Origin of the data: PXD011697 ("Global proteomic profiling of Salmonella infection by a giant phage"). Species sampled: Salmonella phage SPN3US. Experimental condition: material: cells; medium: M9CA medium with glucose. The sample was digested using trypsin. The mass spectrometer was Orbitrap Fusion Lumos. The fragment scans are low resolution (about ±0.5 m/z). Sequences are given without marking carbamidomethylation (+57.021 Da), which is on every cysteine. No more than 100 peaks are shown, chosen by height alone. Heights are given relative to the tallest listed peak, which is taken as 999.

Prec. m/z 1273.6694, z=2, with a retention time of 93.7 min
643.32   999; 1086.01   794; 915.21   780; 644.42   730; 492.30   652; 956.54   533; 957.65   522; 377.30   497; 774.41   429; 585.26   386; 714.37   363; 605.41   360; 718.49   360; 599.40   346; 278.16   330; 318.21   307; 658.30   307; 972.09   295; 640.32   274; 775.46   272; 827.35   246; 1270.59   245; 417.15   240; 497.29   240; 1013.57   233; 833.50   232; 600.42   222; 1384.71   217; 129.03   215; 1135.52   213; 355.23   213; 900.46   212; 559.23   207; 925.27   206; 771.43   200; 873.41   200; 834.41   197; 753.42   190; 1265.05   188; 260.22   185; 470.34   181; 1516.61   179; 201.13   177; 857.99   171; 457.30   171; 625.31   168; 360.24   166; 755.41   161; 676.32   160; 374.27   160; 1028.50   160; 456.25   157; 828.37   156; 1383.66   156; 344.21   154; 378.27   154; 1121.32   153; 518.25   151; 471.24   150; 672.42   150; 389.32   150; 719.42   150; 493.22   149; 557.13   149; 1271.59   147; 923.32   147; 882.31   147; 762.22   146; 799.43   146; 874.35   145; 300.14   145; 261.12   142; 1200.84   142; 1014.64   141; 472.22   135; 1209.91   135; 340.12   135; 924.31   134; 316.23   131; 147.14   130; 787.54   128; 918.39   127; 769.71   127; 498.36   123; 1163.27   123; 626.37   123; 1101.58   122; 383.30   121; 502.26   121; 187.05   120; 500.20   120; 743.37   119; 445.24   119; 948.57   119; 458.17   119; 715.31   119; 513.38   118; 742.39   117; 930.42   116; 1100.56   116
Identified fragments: 147.14 (y1 +K); 278.16 (y2 +M); 377.30 (y3 +V); 492.30 (y4 +D); 605.41 (y5 +I); 718.49 (y6 +I); 833.50 (y7 +D); 948.57 (y8 +D); 201.13 (b2 +SL); 470.34 (b4 +LR); 585.26 (b5 +D); 714.37 (b6 +E); 827.35 (b7 +I); 956.54 (b8 +E); 1013.57 (b9 +G); 1100.56 (b10 +S); 915.21 (b17++); 260.22 (y2-H2O); 360.24 (y3-NH3); 799.43 (a7); 378.27 (y3 13C); 493.22 (y4 13C); 715.31 (b6 13C); 719.42 (y6 13C); 828.37 (b7 13C); 1014.64 (b9 13C)
Peptide: SLLRDEIEGSGILSKDDIIDVMK
ID confidence: 0.99
Monoisotopic mass: 2545.3309 Da
Error: -2.6 ppm
Explained intensity: 32%
Bonds covered: 16 of 22
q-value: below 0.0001
Measured neutral mass: 2545.324 Da
Residues whose order the peaks leave open: S1-L2, L3-R4, G11-K15